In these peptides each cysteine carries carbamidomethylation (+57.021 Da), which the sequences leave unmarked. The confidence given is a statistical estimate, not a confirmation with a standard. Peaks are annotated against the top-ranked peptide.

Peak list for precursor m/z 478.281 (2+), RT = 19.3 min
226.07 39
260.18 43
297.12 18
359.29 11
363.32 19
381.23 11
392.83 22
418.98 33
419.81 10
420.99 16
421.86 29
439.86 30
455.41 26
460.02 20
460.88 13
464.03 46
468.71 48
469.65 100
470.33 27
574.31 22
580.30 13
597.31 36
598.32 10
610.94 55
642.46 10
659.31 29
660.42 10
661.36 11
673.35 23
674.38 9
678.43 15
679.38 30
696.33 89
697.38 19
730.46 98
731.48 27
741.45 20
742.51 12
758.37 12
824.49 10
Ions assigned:
b2: 226.07
y2: 260.18
b3: 297.12
y3: 359.29
precursor-H2O++: 469.65
b6-NH3: 580.30
b6: 597.31
b6 13C: 598.32
y6: 659.31
y6 13C: 660.42
b7-H2O: 678.43
b7: 696.33
b7 13C: 697.38
y7: 730.46
y7 13C: 731.48
b8: 824.49
Proposed peptides:
- PQASNVVKL, 99%
Intensity explained: 51%
Bonds covered: 5 of 8
Organism: Bacillus subtilis
Precursor neutral mass: 954.547 Da
Termini: one end was not made by the enzyme
Order taken from the database: P1-Q2, S4-V6

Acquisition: The material is from Bacillus subtilis subsp. subtilis str. 168. Conditions of this sample: strain: 168 trp+; material: cells (intracellular proteins); extract: Lys-C digest; method: LTQ Orbitrap Elite, CID. Fragmentation was carried out by CID. Fragment tolerance: 0.5 m/z.